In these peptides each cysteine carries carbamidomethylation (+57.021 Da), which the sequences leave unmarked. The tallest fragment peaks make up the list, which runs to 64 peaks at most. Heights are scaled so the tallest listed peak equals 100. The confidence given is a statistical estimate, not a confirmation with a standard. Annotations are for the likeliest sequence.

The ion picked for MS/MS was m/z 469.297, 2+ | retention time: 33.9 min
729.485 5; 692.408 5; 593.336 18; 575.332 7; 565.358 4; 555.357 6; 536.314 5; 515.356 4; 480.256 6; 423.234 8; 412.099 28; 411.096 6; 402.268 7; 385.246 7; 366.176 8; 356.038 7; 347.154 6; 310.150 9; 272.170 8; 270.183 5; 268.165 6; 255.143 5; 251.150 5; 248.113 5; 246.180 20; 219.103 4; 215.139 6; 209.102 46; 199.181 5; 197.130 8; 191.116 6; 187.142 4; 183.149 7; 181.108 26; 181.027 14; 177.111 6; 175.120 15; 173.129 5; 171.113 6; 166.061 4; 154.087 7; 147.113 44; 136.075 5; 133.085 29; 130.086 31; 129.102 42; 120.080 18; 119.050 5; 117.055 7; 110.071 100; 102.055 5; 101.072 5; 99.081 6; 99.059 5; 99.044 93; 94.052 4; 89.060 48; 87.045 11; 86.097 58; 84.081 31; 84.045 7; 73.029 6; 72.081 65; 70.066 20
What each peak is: y1 at 147.113; y2 at 246.180; y4 at 402.268; y5 at 515.356; y7 at 729.485; b2 at 209.102; b3 at 310.150; b4 at 423.234; b5 at 536.314; b6 at 593.336; b7 at 692.408; y1-H2O at 129.102; y1-NH3 at 130.086; y4-NH3 at 385.246; b6-H2O at 575.332; a2 at 181.108; internal LG at 171.113; internal TL-CO at 187.142; internal TL-H2O at 197.130; internal TL at 215.139; imm V at 72.081; imm K-NH3 at 84.081; imm L/I at 86.097; imm H at 110.071
Candidate peptides:
1. HATLLGVVK - 0.99
Modified residues: none | Monoisotopic mass: 936.5757 Da | Matched intensity: 55% | Cleavages seen: 7 of 8 | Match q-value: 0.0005 | Observed mass: 936.579 Da | Order not shown by the fragments: H1-A2

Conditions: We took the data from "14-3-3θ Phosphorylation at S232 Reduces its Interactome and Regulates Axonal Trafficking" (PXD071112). Biological source: Mus musculus. Peptides were produced with trypsin as the protease. The peptide ions were fragmented by HCD; the mass spectrometer was LTQ Orbitrap Velos.